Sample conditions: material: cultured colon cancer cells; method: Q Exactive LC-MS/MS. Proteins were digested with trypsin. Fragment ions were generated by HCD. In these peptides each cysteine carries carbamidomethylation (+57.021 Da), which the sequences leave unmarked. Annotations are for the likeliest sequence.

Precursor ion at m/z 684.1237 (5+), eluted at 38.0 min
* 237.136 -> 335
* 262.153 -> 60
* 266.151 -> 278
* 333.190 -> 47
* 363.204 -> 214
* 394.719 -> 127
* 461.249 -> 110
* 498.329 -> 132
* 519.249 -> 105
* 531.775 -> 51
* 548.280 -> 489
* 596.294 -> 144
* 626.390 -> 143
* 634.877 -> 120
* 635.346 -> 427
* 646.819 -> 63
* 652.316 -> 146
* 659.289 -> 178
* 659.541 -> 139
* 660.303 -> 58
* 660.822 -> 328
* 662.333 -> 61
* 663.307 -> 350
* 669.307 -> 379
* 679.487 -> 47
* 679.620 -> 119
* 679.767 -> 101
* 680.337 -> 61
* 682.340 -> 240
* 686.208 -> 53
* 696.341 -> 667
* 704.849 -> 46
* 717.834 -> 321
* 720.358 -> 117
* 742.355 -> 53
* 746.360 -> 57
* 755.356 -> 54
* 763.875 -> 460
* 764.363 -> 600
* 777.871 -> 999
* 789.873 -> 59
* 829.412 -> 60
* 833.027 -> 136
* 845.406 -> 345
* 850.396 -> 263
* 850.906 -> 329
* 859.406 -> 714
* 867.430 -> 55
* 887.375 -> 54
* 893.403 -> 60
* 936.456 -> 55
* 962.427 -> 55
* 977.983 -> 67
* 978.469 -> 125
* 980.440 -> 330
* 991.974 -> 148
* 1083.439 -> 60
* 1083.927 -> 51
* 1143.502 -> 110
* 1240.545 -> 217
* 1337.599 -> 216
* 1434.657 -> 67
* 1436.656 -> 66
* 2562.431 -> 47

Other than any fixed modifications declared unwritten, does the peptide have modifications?
No, none to report.

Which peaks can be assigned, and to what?
777.871,b12++
859.406,b13++
696.341,b11++
764.363,y7
548.280,y5
669.307,y12++
663.307,y6
980.440,y9
660.822,b10++
717.834,y13++
266.151,int. PPA
850.396,y16++
1240.545,y11
1337.599,y12
363.204,int. PPAP
991.974,b16++
652.316,b10-NH3++
596.294,b9++
461.249,y4
1143.502,y10
1434.657,y13
893.403,y8
262.153,y2
660.303,y12-H2O++
962.427,y9-H2O
531.775,b8++
333.190,y3

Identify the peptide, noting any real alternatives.
1. RRPHKEEEEEAYYPPAPPPYSETDSQASR 99%